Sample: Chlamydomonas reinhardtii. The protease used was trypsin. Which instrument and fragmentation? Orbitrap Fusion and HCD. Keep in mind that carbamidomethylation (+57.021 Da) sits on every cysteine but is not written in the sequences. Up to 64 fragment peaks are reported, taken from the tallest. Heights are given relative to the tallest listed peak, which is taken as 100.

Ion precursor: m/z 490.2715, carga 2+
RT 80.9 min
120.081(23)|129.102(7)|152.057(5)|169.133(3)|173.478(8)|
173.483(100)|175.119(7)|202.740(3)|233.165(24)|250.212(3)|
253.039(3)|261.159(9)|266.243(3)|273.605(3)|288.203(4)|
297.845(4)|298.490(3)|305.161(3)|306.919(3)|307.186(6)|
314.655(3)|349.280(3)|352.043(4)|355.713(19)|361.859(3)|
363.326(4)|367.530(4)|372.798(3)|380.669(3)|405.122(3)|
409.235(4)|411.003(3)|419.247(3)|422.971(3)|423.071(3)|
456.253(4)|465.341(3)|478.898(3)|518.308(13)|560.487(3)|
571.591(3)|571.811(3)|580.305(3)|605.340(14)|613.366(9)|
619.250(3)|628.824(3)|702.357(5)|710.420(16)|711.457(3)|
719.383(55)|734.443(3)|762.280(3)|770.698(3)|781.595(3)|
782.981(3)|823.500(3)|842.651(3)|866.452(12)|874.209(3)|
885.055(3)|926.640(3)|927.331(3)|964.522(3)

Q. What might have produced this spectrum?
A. LFNSPVFR (high)

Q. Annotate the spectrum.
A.
immonium F	120.081
y1	175.119
a2	233.165
b2	261.159
y2-NH3	305.161
y4	518.308
y5	605.340
y6-NH3	702.357
y6	719.383
y7	866.452

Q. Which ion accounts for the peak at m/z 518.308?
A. It is y4 at m/z 518.308: the last 4 residues (PVFR), charge 1+.

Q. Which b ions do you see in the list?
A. b2.

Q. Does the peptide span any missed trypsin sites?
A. Zero.